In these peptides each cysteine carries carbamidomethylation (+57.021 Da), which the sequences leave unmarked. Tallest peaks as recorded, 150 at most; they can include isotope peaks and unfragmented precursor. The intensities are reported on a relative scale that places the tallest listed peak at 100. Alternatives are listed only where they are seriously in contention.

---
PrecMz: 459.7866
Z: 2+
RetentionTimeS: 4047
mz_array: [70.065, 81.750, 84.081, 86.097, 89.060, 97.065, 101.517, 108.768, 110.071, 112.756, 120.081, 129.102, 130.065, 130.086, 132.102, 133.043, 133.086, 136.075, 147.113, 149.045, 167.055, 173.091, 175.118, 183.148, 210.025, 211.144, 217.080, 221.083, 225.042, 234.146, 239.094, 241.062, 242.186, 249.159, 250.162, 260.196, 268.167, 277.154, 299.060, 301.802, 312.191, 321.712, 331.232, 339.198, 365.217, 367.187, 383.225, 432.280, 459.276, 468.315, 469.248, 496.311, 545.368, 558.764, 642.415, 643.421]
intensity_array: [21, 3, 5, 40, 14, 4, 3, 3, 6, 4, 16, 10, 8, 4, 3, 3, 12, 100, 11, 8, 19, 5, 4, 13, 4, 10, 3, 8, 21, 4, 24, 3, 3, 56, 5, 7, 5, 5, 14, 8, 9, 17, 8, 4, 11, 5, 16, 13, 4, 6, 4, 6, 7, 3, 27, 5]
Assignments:
136.08	imm Y
249.16	a2
86.10	imm L/I
642.42	y6
70.07	imm P
321.71	y6²⁺
383.23	PLTA internal
432.28	y4
183.15	LP-CO internal
147.11	y1
129.10	y1-H2O
211.14	LP internal
312.19	PLT internal
331.23	y3
260.20	y2
545.37	y5
496.31	PLTAL internal
250.16	a2 13C
277.15	b2
173.09	TA internal
643.42	y6 13C
84.08	imm K-NH3
130.09	y1-NH3
242.19	y2-H2O
ID: YLPLTALK (confidence 99%)
Monoisotopic mass: 917.5586 Da; Bond coverage: 6 of 7; Species: Mus musculus; Residues whose order the peaks leave open: Y1-L2

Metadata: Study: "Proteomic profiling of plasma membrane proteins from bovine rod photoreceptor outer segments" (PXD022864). Species listed for the study: Bos taurus and Mus musculus. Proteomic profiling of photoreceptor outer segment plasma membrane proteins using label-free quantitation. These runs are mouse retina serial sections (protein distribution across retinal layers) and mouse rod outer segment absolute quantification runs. Recorded for this sample: material: retina serial section; section number: 1. Proteolysis: trypsin. Instrument: Q Exactive HF (fragmentation by HCD).